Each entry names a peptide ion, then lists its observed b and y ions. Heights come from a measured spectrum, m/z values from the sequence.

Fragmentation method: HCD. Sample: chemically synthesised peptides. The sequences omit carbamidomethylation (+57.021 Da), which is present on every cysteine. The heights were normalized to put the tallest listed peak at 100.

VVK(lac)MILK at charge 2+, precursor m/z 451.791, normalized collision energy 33
147.113 41 y1
199.144 19 b2
260.197 25 y2
373.281 23 y3
399.260 18 b3
402.257 7 y6++
504.321 34 y4
704.438 100 y5
803.506 50 y6

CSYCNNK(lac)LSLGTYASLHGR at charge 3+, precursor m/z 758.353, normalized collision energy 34
175.119 13 y1
185.103 1 y3++
232.140 12 y2
285.161 3 y5++
320.680 5 y6++
369.199 20 y3
402.212 4 y7++
452.735 3 y8++
481.246 9 y9++
482.283 11 y4
569.315 32 y5
581.304 4 y11++
637.846 2 y12++
640.353 43 y6
685.207 5 b5
794.926 2 y14++
799.250 3 b6
803.416 36 y7
904.464 25 y8
961.485 100 y9
1074.569 28 y10
1161.601 65 y11
1274.685 21 y12
1474.801 3 y13

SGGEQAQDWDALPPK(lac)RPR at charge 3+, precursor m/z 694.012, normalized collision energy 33
145.061 14 b2
175.119 12 y1
202.082 22 b3
272.172 6 y2
331.125 17 b4
363.224 2 y5++
411.751 43 y6++
428.273 1 y3
459.183 4 b5
468.293 6 y7++
503.811 44 y8++
530.221 5 b6
561.325 16 y9++
654.365 60 y10++
711.878 36 y11++
725.442 4 y5
775.907 47 y12++
811.426 100 y13++
822.494 23 y6
875.455 32 y14++
935.578 2 y7
939.977 8 y15++
968.487 16 y16++
996.998 5 y17++
1006.616 4 y8
1121.643 1 y9

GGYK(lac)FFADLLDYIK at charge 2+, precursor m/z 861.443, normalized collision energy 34
147.113 100 y1
260.197 66 y2
278.114 71 b3
423.260 82 y3
478.230 44 b4
538.287 98 y4
651.371 45 y5
879.482 62 y7
950.519 93 y8
1097.588 91 y9
1244.656 53 y10

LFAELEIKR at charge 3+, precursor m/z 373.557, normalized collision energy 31
175.119 100 y1
208.653 7 y3++
261.160 62 b2
303.214 6 y2
329.716 15 y5++
394.237 17 y6++
416.298 13 y3
429.756 27 y7++
461.239 7 b4
503.290 23 y8++
545.341 32 y4
574.324 7 b5
658.425 25 y5
703.366 1 b6
787.467 12 y6
858.504 6 y7

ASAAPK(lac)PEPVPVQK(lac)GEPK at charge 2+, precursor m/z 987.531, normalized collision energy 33
147.113 2 y1
159.076 2 b2
230.114 19 b3
244.166 13 y2
301.151 12 b4
398.203 3 b5
430.230 4 y4
575.827 3 y10++
598.320 8 b6
630.346 9 y5
688.875 4 y12++
758.404 7 y6
788.933 5 y13++
837.459 8 y14++
872.978 1 y15++
908.496 2 y16++
954.525 47 y8
1053.594 2 y9
1150.647 37 y10
1279.689 2 y11
1376.742 100 y12
1576.858 3 y13
1673.911 12 y14

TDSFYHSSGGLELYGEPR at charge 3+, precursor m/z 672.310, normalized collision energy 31
175.119 73 y1
217.082 39 b2
272.172 97 y2
304.114 9 b3
367.695 3 y6++
376.156 2 b6++
401.214 9 y3
451.182 6 b4
458.236 100 y4
463.188 8 b8++
517.269 1 y9++
520.209 3 b10++
576.751 10 b11++
621.299 84 y5
641.273 3 b12++
701.341 8 y13++
734.383 78 y6
751.305 9 b6
838.337 4 b7
856.407 14 y15++
863.426 30 y7
899.923 12 y16++
925.369 4 b8
957.437 5 y17++
976.510 2 y8
982.390 1 b9
1033.531 8 y9
1039.412 17 b10
1090.553 4 y10
1152.496 23 b11
1177.585 4 y11
1281.538 27 b12
1394.622 4 b13
1401.676 1 y13

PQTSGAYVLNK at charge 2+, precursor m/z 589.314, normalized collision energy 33
147.113 24 y1
226.119 100 b2
261.156 44 y2
327.166 29 b3
374.240 36 y3
414.198 3 b4
426.235 5 y8++
471.220 1 b5
473.308 19 y4
540.788 2 y10++
542.257 11 b6
636.372 14 y5
705.320 16 b7
707.409 4 y6
764.430 16 y7
804.389 13 b8
851.462 28 y8
917.473 3 b9
952.510 71 y9
1031.516 2 b10
1080.568 13 y10

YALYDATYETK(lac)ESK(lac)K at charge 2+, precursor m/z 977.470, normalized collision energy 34
147.113 5 y1
235.108 100 b2
347.229 14 y2
348.192 29 b3
434.261 29 y3
511.255 1 b4
563.304 20 y4
626.282 2 b5
763.420 18 y5
798.367 1 b7
864.467 27 y6
993.510 24 y7
1156.573 27 y8
1257.621 29 y9
1328.658 19 y10
1443.685 29 y11
1606.748 15 y12
1719.832 3 y13

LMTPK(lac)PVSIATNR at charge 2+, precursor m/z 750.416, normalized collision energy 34
175.119 7 y1
245.132 15 b2
289.162 1 y2
346.180 4 b3
390.210 2 y3
429.246 3 y8++
461.247 4 y4
529.304 7 y9++
574.331 5 y5
577.830 18 y10++
628.354 6 y11++
643.348 1 b5
661.363 9 y6
760.431 4 y7
839.470 1 b7
857.484 100 y8
1057.600 7 y9
1110.623 1 b10
1154.653 42 y10
1211.670 2 b11
1255.700 7 y11

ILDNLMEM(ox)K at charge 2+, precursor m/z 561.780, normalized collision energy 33
147.113 44 y1
227.175 61 b2
294.148 41 y2
423.191 28 y3
456.245 10 b4
554.231 46 y4
569.329 7 b5
667.315 13 y5
781.358 24 y6
896.385 100 y7
1009.469 47 y8

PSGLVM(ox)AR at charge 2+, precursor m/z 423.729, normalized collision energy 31
175.119 18 y1
185.092 41 b2
242.114 22 b3
246.156 4 y2
246.634 1 y4++
303.176 6 y5++
355.198 12 b4
375.202 3 y7++
393.191 11 y3
454.266 1 b5
492.260 25 y4
605.344 8 y5
662.365 66 y6
672.339 1 b7
749.397 100 y7